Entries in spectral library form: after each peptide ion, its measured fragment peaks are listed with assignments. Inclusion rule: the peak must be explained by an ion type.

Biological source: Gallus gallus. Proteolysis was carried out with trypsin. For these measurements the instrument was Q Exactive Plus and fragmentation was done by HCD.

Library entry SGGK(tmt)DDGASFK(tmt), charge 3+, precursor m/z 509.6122
117.066 109 a2
120.081 234 imm. F
145.061 210 b2
173.055 89 internal DG
184.071 50 b3-H2O
202.082 71 b3
230.170 789 intact tag
231.061 104 internal DD
288.083 80 internal DDG
328.680 63 b5-H2O 2+
376.275 999 y1
386.194 59 b6-H2O 2+
415.286 114 internal GK(tmt)
472.307 234 internal GGK(tmt)
523.344 643 y2
530.315 97 internal GK(tmt)D
559.337 116 b4
587.331 166 internal GGK(tmt)D
588.322 66 internal K(tmt)DD
610.375 887 y3
645.335 123 internal GK(tmt)DD
674.363 134 b5
681.412 170 y4
720.425 58 y5-H2O
738.432 216 y5
789.386 90 b6
853.461 63 y6
P(correct): 99%